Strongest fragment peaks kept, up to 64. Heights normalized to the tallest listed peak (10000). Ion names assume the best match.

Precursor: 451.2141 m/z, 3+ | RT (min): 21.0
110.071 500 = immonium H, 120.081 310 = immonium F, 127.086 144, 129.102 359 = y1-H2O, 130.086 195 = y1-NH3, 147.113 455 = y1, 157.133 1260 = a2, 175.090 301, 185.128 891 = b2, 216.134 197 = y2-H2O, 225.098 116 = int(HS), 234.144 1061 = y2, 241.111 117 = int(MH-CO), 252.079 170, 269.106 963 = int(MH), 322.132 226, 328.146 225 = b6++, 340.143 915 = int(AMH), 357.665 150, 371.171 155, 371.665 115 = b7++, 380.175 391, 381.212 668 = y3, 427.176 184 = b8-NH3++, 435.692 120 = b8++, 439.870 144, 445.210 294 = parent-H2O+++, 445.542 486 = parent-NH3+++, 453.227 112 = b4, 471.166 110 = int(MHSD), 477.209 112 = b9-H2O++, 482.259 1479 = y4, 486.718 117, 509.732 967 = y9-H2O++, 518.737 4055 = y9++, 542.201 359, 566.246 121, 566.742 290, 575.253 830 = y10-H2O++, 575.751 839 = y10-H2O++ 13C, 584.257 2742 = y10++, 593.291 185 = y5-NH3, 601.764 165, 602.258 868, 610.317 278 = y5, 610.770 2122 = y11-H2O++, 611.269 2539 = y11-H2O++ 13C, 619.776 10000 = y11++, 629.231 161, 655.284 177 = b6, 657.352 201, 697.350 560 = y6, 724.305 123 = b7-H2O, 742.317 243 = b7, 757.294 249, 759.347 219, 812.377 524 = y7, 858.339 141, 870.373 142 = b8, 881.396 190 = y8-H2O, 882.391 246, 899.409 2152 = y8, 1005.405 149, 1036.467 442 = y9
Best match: IAMHSDSQTFSK
Estimated confidence: 99%
Runners-up: n/a
Mods: none
Bonds covered: 11 of 11
Precursor neutral mass: 1350.620 Da
Residues whose order the peaks leave open: none

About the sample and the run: Sample details: run type: standard. The experiment used HCD for fragmentation. Sample: chemically synthesised peptides.